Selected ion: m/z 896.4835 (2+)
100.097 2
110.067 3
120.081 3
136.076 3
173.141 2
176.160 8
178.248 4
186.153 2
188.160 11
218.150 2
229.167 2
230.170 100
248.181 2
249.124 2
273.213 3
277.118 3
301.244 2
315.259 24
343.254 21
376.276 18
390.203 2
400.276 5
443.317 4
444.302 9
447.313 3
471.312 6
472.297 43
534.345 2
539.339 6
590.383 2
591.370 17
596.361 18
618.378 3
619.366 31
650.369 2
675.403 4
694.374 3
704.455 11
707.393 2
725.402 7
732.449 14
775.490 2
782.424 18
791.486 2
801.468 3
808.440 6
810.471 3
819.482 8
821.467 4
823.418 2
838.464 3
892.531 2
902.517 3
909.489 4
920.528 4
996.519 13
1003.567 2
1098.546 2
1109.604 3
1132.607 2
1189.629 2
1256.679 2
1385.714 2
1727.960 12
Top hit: (+229.16)-IEFISTM(+15.99)EGYK(+229.16)
ID confidence: 99%
Other possibilities: none close
Modified residues: a TMT 6/10/11-plex tag on the N-terminus, oxidation on M7 and a TMT 6/10/11-plex tag on K11; Elemental formula: C76[13C]8H132N14[15N]2O24S; Theoretical neutral mass: 1790.9530 Da; Bonds covered: 10 of 10; Observed mass: 1790.952 Da
Fragment ions: 120.08 immonium F, 136.08 immonium Y, 230.17 cleaved tag, 249.12 int. EF-CO, 277.12 int. EF, 315.26 a1, 343.25 b1, 376.28 y1, 390.20 int. EFI, 444.30 a2, 472.30 b2, 539.34 y2, 591.37 a3, 596.36 y3, 619.37 b3, 704.46 a4, 707.39 y4-H2O, 725.40 y4, 732.45 b4, 791.49 a5, 801.47 b5-H2O, 808.44 y5-CH4SO, 819.48 b5, 892.53 a6, 902.52 b6-H2O, 909.49 y6-CH4SO, 920.53 b6, 996.52 y7-CH4SO, 1003.57 b7-CH4SO, 1109.60 y8-CH4SO, 1132.61 b8-CH4SO, 1189.63 b9-CH4SO, 1256.68 y9-CH4SO, 1385.71 y10-CH4SO

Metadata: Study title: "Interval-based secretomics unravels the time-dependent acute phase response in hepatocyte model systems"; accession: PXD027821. In terms of species, the sample is from Homo sapiens. Conditions of this sample: material: secretome (cell culture supernatant). Protease: trypsin. Mass spectrometer used: Q Exactive.